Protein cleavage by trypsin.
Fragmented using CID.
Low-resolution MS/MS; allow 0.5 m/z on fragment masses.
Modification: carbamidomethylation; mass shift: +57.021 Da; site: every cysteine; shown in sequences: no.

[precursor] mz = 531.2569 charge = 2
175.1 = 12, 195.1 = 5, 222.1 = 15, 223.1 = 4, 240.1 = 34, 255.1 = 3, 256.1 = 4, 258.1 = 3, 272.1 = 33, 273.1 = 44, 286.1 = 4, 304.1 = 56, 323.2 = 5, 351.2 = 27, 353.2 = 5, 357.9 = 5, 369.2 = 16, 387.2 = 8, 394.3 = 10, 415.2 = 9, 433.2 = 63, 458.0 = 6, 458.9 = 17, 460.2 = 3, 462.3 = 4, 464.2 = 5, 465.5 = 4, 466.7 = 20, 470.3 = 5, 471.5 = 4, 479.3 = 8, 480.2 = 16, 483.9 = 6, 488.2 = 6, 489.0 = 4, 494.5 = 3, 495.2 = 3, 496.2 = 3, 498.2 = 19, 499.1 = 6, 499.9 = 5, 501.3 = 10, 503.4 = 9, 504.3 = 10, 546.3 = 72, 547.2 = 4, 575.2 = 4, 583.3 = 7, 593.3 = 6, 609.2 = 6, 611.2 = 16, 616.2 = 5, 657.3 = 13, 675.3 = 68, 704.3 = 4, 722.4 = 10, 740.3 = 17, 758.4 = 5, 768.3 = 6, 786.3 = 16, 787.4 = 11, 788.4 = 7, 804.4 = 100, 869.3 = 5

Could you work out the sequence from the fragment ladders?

A precursor at m/z 531.2569 with charge 2+ means a neutral mass of 1060.499 Da.

y series | from C-terminus | start H2O + H+ (19.018):
y1 175.1: +156.1 = R
y2 304.1: +129.0 = E
y3 433.2: +129.1 = E
y4 546.3: +113.1 = L/I
y5 675.3: +129.0 = E
y6 804.4: +129.1 = E
Intact peptide (MH+) less the final y ion: 257.1 = maybe A + W, or C(+57.02) + P, or E + K/Q, or R + T; order not shown

b ladder, read from the N-terminal end, beginning with a proton (1.007):
b2 258.1: +257.1 = maybe A + W, or C(+57.02) + P, or E + K/Q, or R + T; order not shown
b3 387.2: +129.1 = E
b? 758.4: +371.2 = a gap, not read here
Final b -> MH+ less water: 285.1 = maybe E + R, or V + W; order not shown

These singly charged ions give only part of the sequence: <gap 257.1>EELEER. Any L could be I.

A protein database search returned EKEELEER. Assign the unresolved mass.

The gap of 257.1 is EK, calculated 257.138.
Total: 1060.504 Da calculated, 1060.499 Da from the precursor.

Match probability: 99%
Interpreted peaks:
175.1 y1+
304.1 y2+
433.2 y3+
546.3 y4+
675.3 y5+
804.4 y6+
466.7 y7++
258.1 b2+
387.2 b3+
758.4 b6+
286.1 y2-H2O+
415.2 y3-H2O+
657.3 y5-H2O+
786.3 y6-H2O+
240.1 b2-H2O+
369.2 b3-H2O+
498.2 b4-H2O+
611.2 b5-H2O+
740.3 b6-H2O+
869.3 b7-H2O+
488.2 a4+
547.2 y4+ 13C